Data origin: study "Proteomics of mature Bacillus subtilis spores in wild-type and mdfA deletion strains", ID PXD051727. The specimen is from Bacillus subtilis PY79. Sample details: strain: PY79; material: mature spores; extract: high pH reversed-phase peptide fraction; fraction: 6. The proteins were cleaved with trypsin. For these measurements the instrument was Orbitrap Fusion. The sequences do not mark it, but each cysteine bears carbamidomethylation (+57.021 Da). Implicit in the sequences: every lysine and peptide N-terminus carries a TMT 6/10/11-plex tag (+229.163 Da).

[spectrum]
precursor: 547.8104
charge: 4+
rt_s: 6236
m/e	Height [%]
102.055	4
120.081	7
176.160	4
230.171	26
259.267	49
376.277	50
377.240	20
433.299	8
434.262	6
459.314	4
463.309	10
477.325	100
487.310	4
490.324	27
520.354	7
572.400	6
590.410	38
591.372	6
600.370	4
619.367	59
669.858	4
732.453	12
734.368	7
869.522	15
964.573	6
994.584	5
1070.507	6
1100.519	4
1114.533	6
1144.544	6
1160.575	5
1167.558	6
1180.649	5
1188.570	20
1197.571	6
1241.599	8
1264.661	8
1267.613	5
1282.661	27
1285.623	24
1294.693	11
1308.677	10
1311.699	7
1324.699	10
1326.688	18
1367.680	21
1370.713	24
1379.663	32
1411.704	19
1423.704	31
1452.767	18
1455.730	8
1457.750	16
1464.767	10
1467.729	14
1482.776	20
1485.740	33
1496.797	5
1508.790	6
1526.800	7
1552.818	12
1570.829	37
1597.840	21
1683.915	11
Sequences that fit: {"FIELTTSEPISILTK, carrying a calcium ion in place of two protons (+37.947 Da) at an undetermined site": "90%"}
From protein: D-alanyl-D-alanine carboxypeptidase DacF (dacF, P38422)
Protein positions: 304-318
Peaks accounted for: y1 376.277; y2 477.325; y3 590.410; b1 377.240; b2 490.324; b3 619.367; b4 732.453; b8 1188.570; b9 1285.623; b11 1485.740; y2-H2O 459.314; y3-H2O 572.400; y10-NH3²⁺ 669.858; b9-H2O 1267.613; b11-H2O 1467.729; a3 591.372; a8 1160.575; a11 1457.750; imm E 102.055; imm F 120.081; cleaved tag 230.171